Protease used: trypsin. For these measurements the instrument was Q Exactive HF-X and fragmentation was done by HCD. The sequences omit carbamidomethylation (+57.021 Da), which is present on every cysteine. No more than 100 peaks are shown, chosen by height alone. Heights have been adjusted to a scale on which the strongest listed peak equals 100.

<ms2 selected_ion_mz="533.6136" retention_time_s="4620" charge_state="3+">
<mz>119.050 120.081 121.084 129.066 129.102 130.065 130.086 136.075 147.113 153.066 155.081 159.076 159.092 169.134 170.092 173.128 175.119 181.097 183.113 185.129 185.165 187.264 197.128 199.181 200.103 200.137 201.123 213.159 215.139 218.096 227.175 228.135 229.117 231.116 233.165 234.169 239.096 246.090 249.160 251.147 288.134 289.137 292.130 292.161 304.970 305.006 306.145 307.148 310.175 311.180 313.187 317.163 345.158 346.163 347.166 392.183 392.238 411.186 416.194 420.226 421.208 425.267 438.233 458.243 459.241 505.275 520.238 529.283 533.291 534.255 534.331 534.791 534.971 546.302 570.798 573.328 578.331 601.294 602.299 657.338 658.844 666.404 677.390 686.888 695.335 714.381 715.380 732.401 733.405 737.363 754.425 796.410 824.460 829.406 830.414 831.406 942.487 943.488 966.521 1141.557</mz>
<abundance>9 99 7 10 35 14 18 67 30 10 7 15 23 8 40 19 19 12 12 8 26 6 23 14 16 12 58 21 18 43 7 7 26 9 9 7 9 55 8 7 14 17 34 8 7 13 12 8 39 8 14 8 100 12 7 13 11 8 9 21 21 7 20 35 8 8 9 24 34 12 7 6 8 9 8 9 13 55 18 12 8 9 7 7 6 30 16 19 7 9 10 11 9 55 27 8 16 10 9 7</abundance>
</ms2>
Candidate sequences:
  NMVIAQIDLYQYK 0.99
Elemental formula: C73H115N17O21S | Theoretical neutral mass: 1597.8174 Da | Mass error: +1.0 ppm | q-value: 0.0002 | Measured neutral mass: 1597.819 Da
Peak assignments: 147.113 = y1; 310.175 = y2; 438.233 = y3; 601.294 = y4; 714.381 = y5; 829.406 = y6; 942.487 = y7; 246.090 = b2; 345.158 = b3; 458.243 = b4; 529.283 = b5; 657.338 = b6; 129.102 = y1-H2O; 130.086 = y1-NH3; 420.226 = y3-H2O; 421.208 = y3-NH3; 218.096 = a2; 317.163 = a3; 313.187 = int IAQ; 392.183 = int DLY; 520.238 = int DLYQ; 136.075 = imm. Y; 311.180 = y2 iso1; 346.163 = b3 iso1; 602.299 = y4 iso1; 715.380 = y5 iso1; 830.414 = y6 iso1; 943.488 = y7 iso1